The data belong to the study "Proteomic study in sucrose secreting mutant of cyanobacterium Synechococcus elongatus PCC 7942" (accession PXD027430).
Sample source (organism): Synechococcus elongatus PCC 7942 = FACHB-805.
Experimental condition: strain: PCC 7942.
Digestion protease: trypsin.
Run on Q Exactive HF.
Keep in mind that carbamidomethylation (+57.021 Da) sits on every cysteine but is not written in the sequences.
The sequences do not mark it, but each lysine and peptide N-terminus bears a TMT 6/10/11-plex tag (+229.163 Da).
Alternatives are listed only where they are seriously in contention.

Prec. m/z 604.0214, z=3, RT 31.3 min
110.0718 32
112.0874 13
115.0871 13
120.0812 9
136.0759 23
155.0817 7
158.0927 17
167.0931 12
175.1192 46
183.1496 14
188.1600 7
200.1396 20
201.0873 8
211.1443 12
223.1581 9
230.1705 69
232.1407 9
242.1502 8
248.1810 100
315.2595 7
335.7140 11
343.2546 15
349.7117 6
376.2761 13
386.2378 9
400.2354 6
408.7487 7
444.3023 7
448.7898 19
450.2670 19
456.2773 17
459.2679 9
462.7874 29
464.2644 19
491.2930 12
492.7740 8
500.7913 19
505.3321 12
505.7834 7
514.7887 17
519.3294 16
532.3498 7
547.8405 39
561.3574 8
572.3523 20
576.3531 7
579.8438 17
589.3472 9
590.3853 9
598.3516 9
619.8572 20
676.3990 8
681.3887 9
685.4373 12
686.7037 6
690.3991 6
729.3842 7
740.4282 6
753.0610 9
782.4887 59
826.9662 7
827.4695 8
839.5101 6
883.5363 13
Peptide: RSPQTQTPLLQVGR
Conf.: 99%
Elemental formula: C75[13C]4H137N24[15N]O23 | Matched intensity: 39% | Bonds covered: 10 of 13 | From protein: ANL23 (Synpcc7942_B2647, Q8KUV6) | Position in protein: 118-131 | Organism: Synechococcus elongatus | Measured neutral mass: 1809.042 Da
What each peak is:
y1+: 175.1192
y2+: 232.1407
y4+: 459.2679
y5+: 572.3523
y6+: 685.4373
y7+: 782.4887
y8+: 883.5363
b4++: 349.7117
b5++: 400.2354
b6++: 464.2644
b7++: 514.7887
b9++: 619.8572
b10++: 676.3990
b11++: 740.4282
y1-NH3+: 158.0927
b2-NH3+: 456.2773
b4-NH3+: 681.3887
b7-H2O++: 505.7834
precursor-NH3+++: 598.3516
R-NH3 immonium: 112.0874
cleaved tag: 230.1705